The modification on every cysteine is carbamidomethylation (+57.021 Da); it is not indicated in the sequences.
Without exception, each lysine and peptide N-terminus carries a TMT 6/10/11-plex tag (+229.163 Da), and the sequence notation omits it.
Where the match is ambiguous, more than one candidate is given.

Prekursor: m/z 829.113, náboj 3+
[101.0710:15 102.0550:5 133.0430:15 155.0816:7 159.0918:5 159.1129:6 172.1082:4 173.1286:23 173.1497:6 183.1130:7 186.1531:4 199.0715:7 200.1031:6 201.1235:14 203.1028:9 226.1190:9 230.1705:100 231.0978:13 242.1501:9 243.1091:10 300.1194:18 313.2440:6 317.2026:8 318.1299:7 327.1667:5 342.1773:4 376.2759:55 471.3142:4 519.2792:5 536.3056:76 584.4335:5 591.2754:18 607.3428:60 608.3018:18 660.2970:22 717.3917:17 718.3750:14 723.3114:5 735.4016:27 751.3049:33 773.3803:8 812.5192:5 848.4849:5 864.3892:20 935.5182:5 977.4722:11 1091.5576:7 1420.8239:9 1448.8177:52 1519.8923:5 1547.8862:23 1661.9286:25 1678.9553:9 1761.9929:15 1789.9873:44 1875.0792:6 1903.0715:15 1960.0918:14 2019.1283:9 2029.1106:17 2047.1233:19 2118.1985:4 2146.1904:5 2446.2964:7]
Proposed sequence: QLPNGDWPQENIAGVFNK [60%]
Assigned peaks:
mz,ion
101.0710,imm. Q
102.0550,imm. E
159.0918,imm. W
230.1705,cleaved tag
376.2759,y1
471.3142,b2

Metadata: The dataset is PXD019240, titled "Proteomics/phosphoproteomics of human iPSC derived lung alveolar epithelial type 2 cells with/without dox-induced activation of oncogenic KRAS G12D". The sample comes from Homo sapiens. Conditions of this sample: strain: iPSC line with NKX2-1 GFP and SFTPC tdTomato reporters; material: iPSC-derived alveolar epithelial type 2 cells; genotype: doxycycline-inducible KRAS G12D in AAVS1; extract: whole proteome; tmt mix: doxycycline vs vehicle. Protein digestion was performed with trypsin. The data come from Q Exactive HF-X. The peak lists were processed by MaxQuant, which moves fragments of known charge to their 1+ m/z.